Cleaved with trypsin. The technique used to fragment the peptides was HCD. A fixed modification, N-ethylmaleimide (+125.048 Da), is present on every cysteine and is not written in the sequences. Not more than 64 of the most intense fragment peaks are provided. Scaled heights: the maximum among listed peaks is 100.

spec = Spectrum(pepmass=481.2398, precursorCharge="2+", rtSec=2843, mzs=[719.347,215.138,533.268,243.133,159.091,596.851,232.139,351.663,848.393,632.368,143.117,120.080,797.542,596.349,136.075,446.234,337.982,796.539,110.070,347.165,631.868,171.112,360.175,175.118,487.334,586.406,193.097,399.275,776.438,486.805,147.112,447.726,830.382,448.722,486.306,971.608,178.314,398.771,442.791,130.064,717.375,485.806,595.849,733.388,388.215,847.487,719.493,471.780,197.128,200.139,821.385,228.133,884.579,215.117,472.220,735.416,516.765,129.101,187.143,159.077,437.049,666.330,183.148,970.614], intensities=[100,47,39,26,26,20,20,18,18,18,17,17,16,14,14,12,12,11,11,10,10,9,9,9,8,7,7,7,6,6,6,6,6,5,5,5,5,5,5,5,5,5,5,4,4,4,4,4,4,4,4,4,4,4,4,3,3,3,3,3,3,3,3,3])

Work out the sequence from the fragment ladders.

The precursor sits at m/z 481.2398 with charge 2+, so the neutral mass is 960.465 Da.

y series (read from the C-terminus; start 19.018, water plus a proton):
y1 175.118: +156.100 = R
y2 232.139: +57.021 = G
y3 347.165: +115.026 = D
y4 446.234: +99.069 = V
y5 533.268: +87.034 = S
y6 719.347: +186.079 = W
y7 848.393: +129.046 = E
Last y -> MH+ (whole peptide): 113.08 = L/I

The peptide assignment is LEWSVDGR, for which the calculated mass is 960.466 Da. The ladders do not distinguish L from I.

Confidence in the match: 99%
Fragment matches:
| m/z | ion |
|---|---|
| 719.347 | y6 |
| 215.138 | a2 |
| 533.268 | y5 |
| 243.133 | b2 |
| 159.091 | W immonium |
| 232.139 | y2 |
| 351.663 | y6-NH3++ |
| 848.393 | y7 |
| 446.234 | y4 |
| 347.165 | y3 |
| 360.175 | y6++ |
| 175.118 | y1 |
| 830.382 | y7-H2O |